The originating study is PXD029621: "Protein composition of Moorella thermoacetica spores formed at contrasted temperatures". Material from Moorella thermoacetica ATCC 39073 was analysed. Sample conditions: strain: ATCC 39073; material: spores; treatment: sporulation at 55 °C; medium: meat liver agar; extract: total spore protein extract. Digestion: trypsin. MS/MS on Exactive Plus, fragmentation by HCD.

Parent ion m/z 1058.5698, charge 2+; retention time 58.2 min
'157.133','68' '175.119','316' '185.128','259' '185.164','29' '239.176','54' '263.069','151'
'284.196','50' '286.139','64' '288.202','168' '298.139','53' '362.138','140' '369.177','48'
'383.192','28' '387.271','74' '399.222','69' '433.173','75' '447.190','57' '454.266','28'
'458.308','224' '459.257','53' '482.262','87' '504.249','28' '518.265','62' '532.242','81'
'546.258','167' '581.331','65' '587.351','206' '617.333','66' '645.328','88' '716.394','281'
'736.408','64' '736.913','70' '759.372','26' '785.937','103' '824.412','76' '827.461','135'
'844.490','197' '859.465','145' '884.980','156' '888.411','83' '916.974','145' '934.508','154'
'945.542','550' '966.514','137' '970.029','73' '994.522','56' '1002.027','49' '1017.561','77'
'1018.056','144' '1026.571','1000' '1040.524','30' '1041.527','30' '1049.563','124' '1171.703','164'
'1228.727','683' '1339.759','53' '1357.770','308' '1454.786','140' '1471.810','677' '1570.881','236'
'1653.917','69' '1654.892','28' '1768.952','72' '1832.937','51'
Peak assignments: 1026.57 = precursor-CH4SO²⁺, 1228.73 = y11, 1471.81 = y13, 945.54 = y8, 175.12 = y1, 1357.77 = y12, 716.39 = y6, 185.13 = b2, 1570.88 = y14, 458.31 = y4, 587.35 = y5, 844.49 = y7, 288.20 = y2, 546.26 = b5, 1171.70 = y10, 884.98 = y16-CH4SO²⁺, 934.51 = y17-CH4SO²⁺, 263.07 = internal DM(ox), 916.97 = y16²⁺, 859.47 = y15²⁺, 362.14 = internal VDM(ox), 1454.79 = y13-NH3, 966.51 = y17²⁺, 827.46 = y7-NH3, 1049.56 = precursor-H2O²⁺, 785.94 = y14²⁺, 645.33 = b6, 482.26 = b5-CH4SO, 888.41 = b8, 824.41 = b8-CH4SO, 433.17 = internal AVDM(ox), 387.27 = y3, 970.03 = y18-CH4SO²⁺, 1768.95 = y16-CH4SO, 736.91 = y13²⁺ isotope, 399.22 = b4, 1653.92 = y15-CH4SO, 157.13 = a2, 617.33 = a6, 581.33 = b6-CH4SO, 286.14 = internal AVD, 736.41 = y13²⁺, 518.27 = a5, 994.52 = b10-CH4SO, 1339.76 = y12-H2O, 1832.94 = y16, 284.20 = b3, 1002.03 = y18²⁺, 759.37 = b7
Assignment: IAVDM(ox)VNEGLITKEEAVLR
Confidence: 0.99
Calculated monoisotopic mass: 2115.1246 Da
Bonds covered: 17 of 18
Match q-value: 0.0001